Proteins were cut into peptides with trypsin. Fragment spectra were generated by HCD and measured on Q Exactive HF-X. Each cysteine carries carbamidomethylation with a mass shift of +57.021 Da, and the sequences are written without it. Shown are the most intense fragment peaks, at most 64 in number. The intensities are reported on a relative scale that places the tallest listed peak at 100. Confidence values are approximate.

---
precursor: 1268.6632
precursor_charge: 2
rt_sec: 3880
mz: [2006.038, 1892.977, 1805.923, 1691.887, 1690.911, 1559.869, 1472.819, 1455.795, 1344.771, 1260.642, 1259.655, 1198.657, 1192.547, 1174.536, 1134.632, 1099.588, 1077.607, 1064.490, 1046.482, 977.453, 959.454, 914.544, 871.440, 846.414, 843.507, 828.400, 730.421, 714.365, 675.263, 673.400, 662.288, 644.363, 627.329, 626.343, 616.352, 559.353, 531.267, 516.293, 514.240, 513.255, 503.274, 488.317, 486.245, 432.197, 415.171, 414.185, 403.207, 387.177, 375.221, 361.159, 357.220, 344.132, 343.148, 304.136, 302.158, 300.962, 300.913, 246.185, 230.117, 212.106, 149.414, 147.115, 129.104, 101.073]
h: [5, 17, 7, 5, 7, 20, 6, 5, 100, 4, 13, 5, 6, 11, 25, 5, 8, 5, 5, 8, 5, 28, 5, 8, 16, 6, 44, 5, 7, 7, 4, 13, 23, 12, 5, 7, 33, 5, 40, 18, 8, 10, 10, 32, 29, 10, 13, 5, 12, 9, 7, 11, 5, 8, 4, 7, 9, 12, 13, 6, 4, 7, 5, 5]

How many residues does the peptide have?
It has 24 residues.

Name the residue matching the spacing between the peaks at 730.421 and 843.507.
Between the peaks lies a gap of 113.086, matching leucine or isoleucine (L/I), for which the residue mass is 113.084.

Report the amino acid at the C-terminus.
Lysine (K).

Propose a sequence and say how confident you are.
QTMAVISDMSQPLGYAIGNALEVK, probability 99%

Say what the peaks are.
mz,ion
101.07,a1
129.10,y1-18
147.12,y1
212.11,b2-18
230.12,b2
246.19,y2
302.16,int. MAV
304.14,int. TMA
343.15,b3-18
344.13,b3-17
357.22,y3-18
361.16,b3
403.21,int. TMAV
414.19,b4-18
415.17,b4-17
432.20,b4
488.32,y4
503.27,a5
513.26,b5-18
514.24,b5-17
531.27,b5
559.35,y5
626.34,b6-18
627.33,b6-17
673.40,y6
714.37,b7-17
730.42,y7
828.40,b8-18
843.51,y8
846.41,b8
914.54,y9
959.45,b9-18
977.45,b9
1046.48,b10-18
1064.49,b10
1077.61,y10
1134.63,y11
1174.54,b11-18
1192.55,b11
1259.66,precursor-18^2+
1344.77,y13
1455.80,y14-17
1472.82,y14
1559.87,y15
1690.91,y16
1805.92,y17
1892.98,y18
2006.04,y19